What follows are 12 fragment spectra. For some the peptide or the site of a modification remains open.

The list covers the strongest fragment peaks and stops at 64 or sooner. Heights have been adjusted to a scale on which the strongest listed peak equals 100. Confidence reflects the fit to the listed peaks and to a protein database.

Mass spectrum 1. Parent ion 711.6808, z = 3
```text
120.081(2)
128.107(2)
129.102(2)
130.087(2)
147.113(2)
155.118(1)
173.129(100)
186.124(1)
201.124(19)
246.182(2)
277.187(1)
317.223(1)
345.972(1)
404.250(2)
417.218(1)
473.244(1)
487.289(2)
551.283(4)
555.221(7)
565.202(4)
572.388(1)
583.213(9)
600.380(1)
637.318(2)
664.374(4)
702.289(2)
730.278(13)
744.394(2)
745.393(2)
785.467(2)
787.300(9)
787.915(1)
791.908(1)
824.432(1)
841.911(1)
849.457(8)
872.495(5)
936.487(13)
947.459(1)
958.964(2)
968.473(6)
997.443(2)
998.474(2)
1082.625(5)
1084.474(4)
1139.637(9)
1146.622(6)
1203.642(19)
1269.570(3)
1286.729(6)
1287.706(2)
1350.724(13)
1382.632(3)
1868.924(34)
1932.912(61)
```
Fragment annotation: y1 +K 147.113; y2 +V 246.182; y3 +A 317.223; y4 +S 404.250; y5 +M[Oxidation] 551.283; y6 +I 664.374; y8 +GQ 849.457; y9 +S 936.487; y11 +PL 1146.622; y12 +G 1203.642; y13 +F 1350.724; y14++ +H 744.394; y15++ +S 787.915; y19 1932.912; b2 +TV 201.124; b11 1084.474; y1-H2O 129.102; y1-NH3 130.087; y5-CH4SO 487.289; y11-CH4SO 1082.625; y19-CH4SO 1868.924; a2 173.129; imm F 120.081
Assignment: TVGDDASHFGPLSGQIM[Oxidation]SAVK, almost certain

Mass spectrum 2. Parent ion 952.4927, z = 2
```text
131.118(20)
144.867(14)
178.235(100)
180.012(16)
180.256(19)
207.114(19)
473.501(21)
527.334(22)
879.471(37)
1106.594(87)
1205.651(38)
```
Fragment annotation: y8 879.471; y10 +NL 1106.594; y11 +V 1205.651
Assignment: LQDENVVNLSQMSSLVK, about even

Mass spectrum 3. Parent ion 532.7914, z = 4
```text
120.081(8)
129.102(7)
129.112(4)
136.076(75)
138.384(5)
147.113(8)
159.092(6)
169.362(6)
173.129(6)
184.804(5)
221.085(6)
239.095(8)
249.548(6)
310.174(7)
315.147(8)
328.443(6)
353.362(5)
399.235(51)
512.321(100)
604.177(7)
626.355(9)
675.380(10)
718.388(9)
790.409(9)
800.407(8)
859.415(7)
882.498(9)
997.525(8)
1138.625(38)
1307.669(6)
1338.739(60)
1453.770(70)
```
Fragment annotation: y1 +K 147.113; y2 +Y 310.174; y9 1138.625; y10++ +L 626.355; y11 +S 1338.739; y12 +D 1453.770; b3 +RLE 399.235; b4 +I 512.321; b5 +Y 675.380; b6 +D 790.409; y1-H2O 129.102; y12-H2O++ 718.388; y13-NH3++ 800.407; a1 129.112; imm F 120.081; imm Y 136.076
Assignment: RLEIYDSLTRPVIDFYK, almost certain

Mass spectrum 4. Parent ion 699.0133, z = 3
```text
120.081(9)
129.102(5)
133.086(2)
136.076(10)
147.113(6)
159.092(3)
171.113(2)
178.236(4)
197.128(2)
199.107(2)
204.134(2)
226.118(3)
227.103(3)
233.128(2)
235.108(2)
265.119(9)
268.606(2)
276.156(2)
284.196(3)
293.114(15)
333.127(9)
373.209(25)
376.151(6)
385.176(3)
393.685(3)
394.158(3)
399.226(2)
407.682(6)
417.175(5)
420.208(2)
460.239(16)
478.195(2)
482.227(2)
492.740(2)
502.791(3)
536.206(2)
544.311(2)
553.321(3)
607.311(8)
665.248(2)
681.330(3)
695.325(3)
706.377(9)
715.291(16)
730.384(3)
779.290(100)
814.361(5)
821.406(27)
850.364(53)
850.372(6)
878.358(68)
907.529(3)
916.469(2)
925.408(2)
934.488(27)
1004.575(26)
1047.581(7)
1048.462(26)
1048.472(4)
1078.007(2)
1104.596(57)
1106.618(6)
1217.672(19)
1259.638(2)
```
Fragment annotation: y1 +K 147.113; y2 +E 276.156; y3 +P 373.209; y4 +S 460.239; y5 +F 607.311; y6 +V 706.377; y7 +D 821.406; y8 +L 934.488; y9 +L 1047.581; y10 +G 1104.596; y11 +I 1217.672; b4 536.206; b4++ 268.606; b5 +E 665.248; b5++ 333.127; b6 +N 779.290; b7 +V 878.358; b9 +IG 1048.462; y1-H2O 129.102; b6-CH4SO 715.291; b7-CH4SO 814.361; a7 850.364; internal-IG 171.113; internal-PE-CO 199.107; internal-PE 227.103; internal-FS 235.108; internal-IGL 284.196; internal-GLLD 399.226; imm F 120.081
Assignment: HM[Oxidation]NHENVIGLLDVFSPEK, almost certain

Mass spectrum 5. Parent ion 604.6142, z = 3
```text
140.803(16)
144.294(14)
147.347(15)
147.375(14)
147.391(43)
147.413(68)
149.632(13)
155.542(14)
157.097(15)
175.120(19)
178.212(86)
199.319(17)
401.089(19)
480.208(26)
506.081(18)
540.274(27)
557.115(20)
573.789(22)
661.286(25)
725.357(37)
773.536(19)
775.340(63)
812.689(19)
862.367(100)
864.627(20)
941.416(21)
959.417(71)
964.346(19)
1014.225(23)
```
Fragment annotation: y1 +R 175.120; y5 661.286; y6 +N 775.340; y7 +S 862.367; y8 +P 959.417; y8++ 480.208; b5 540.274; b7 +AN 725.357; y8-H2O 941.416; a2 157.097
Assignment: SPINQANAGPSNENQDR, highly likely

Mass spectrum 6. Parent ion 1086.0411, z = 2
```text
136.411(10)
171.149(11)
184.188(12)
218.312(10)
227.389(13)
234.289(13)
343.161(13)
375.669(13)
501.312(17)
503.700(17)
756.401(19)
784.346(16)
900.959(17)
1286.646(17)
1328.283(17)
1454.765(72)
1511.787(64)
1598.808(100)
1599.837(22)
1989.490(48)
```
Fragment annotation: y13 1286.646; y15 +PA 1454.765; y16 +G 1511.787; y16++ 756.401; y17 +S 1598.808; y19++ +AM 900.959; a2 171.149; internal-VGDA 343.161
Assignment: VVGDAMSGPASLGAERPLSGGDK, about even

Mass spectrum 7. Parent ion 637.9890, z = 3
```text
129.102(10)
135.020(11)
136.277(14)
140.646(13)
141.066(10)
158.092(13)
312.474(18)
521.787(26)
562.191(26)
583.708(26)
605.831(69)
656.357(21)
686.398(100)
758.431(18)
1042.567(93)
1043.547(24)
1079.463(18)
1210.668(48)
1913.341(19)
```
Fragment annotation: y6 686.398; y10 1042.567; y10++ 521.787; y12 +PA 1210.668; y12++ 605.831; y13++ +T 656.357; a2 158.092
Assignment: NAQAESTPAPSTAPAQSKR, about even

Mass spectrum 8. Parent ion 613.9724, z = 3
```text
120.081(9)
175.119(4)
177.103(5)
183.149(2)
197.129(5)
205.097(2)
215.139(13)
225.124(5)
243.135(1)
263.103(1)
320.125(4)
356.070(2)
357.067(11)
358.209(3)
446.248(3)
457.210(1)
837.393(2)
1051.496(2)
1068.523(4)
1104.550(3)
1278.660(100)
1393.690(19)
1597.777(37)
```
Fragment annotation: y1 +R 175.119; y3 +RD 446.248; y8 1068.523; y10 +PI 1278.660; y11 +D 1393.690; y13 +GF 1597.777; b2 +EL 243.135; y6-H2O 837.393; y8-NH3 1051.496; b2-H2O 225.124; a2 215.139; internal-GF-CO 177.103; internal-GF 205.097; internal-FD 263.103; internal-GFD 320.125; imm F 120.081
Assignment: ELGFDPINVFFDRDR, highly likely

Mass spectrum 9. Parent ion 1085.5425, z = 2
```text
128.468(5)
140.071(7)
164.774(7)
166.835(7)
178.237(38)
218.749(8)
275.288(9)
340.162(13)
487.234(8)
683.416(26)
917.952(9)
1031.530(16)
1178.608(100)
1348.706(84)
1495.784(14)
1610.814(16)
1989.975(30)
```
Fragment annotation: y7 683.416; y10 +C[Carbamidomethyl]ST 1031.530; y11 +F 1178.608; y13 +GI 1348.706; y14 +F 1495.784; y18++ 917.952; internal-PGAN 340.162
Assignment: FSTPGANFGIFC[Carbamidomethyl]STPGIAVAR, highly likely

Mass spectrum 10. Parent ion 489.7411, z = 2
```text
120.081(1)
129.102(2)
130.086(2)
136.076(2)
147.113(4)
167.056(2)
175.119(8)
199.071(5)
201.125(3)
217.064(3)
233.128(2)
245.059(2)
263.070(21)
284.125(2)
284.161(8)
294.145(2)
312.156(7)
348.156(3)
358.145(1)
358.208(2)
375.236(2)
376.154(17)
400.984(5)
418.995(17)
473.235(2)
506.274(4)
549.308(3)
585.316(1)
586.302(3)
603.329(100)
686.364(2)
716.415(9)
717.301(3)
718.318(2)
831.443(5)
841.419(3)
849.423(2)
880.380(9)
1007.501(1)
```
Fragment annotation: y1 +R 175.119; y3 +SL 375.236; y4 +M 506.274; y5 +P 603.329; y6 +I 716.415; y7 +D 831.443; b2 +M[Oxidation]D 263.070; b3 +I 376.154; y3-NH3 358.208; y5-H2O 585.316; y5-NH3 586.302; b2-CH4SO 199.071; b2-H2O 245.059; b3-CH4SO 312.156; b3-H2O 358.145; a3 348.156; internal-SL 201.125
Assignment: M[Oxidation]DIPMSLR, almost certain

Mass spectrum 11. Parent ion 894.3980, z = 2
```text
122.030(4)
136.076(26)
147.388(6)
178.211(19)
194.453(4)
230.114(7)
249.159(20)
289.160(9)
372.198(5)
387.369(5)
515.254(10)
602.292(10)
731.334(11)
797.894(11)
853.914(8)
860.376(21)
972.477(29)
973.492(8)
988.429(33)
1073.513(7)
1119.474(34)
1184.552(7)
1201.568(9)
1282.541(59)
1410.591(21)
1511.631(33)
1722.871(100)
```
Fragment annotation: y3 +GGR 289.160; y5 +PE 515.254; y6 +S 602.292; y7 +E 731.334; y8 +E 860.376; y9 +Q 988.429; y10 +M 1119.474; y11 +Y 1282.541; y13 +GA 1410.591; y14 +T 1511.631; a2 249.159; internal-TGA 230.114; imm Y 136.076
Assignment: YLTGAYMQEESPEGGR, almost certain

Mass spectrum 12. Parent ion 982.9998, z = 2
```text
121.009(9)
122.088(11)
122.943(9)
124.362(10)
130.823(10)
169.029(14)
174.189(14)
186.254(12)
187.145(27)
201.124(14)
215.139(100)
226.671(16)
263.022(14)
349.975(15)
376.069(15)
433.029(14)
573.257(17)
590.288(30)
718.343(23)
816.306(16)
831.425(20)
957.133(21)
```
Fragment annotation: y5 590.288; y6 +Q 718.343; y7 +L 831.425; b2 +TL 215.139; y5-NH3 573.257; a2 187.145; internal-VT 201.124
Assignment: TLVTFSDIQELQSNNQK, highly likely

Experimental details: Species in the dataset: Spodoptera frugiperda and Trichoplusia ni. The proteins underwent trypsin digestion. Multiply charged fragments may be listed at their singly charged m/z, since the data were charge-deconvoluted.